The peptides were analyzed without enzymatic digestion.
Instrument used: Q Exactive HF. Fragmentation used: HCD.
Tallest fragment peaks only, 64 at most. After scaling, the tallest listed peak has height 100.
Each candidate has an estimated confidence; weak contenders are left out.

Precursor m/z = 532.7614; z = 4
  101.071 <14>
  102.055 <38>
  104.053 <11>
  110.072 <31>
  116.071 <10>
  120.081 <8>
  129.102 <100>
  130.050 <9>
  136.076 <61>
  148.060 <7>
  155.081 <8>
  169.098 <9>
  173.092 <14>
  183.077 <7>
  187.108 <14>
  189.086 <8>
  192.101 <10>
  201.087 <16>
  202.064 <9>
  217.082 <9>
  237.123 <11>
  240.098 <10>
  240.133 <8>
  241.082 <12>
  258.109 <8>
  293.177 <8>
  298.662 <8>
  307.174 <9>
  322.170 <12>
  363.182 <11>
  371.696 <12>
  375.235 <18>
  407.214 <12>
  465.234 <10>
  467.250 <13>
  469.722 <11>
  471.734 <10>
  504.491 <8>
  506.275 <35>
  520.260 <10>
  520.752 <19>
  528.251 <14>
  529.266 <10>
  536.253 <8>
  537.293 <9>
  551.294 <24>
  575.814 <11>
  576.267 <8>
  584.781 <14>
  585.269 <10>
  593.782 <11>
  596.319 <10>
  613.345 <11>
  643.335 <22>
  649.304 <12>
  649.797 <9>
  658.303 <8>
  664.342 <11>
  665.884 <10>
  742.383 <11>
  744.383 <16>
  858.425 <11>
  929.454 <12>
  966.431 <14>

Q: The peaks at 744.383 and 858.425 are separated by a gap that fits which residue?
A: The spacing comes out at 114.042. That corresponds to asparagine (N), residue mass 114.043.

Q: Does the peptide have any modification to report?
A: Nope.

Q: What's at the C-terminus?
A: Leucine or isoleucine, i.e. L/I.

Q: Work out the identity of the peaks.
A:
y3 375.235
y4 506.275
y5 643.335
y5²⁺ 322.170
y6 744.383
y7 858.425
y8 929.454
y8²⁺ 465.234
y9²⁺ 529.266
y10²⁺ 593.782
y11²⁺ 658.303
b5 613.345
b5²⁺ 307.174
b6 742.383
b6²⁺ 371.696
b7²⁺ 407.214
b8²⁺ 471.734
b9²⁺ 536.253
b15³⁺ 585.269
y9-H2O²⁺ 520.260
y9-NH3²⁺ 520.752
y10-H2O²⁺ 584.781
y11-H2O²⁺ 649.304
y11-NH3²⁺ 649.797
b5-NH3 596.319
b5-NH3²⁺ 298.662
b6-NH3²⁺ 363.182
precursor-H2O⁴⁺ 528.251
int. AE-CO 173.092
int. AE-H2O 183.077
int. AE 201.087
int. EQ-H2O 240.098
int. EQ 258.109
imm(Q) 101.071
imm(E) 102.055
imm(M) 104.053
imm(H) 110.072

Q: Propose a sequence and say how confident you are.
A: KRQAEEAEEQANTHMSRL
Chance of being right: 0.99

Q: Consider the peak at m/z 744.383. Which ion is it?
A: m/z 744.383 = y6; the last 6 residues (THMSRL), charge 1+.

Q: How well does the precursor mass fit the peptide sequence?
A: m/z calculated: 532.7605. Resulting error: +1.8 ppm.

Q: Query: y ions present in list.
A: y3, y4, y5, y6, y7, y8, y9, y10 and y11.

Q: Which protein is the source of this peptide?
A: Fast skeletal muscle myosin heavy chain isoform 2 (G0YU49), residues 1882 to 1899 (other genes whose proteins hold it: 3).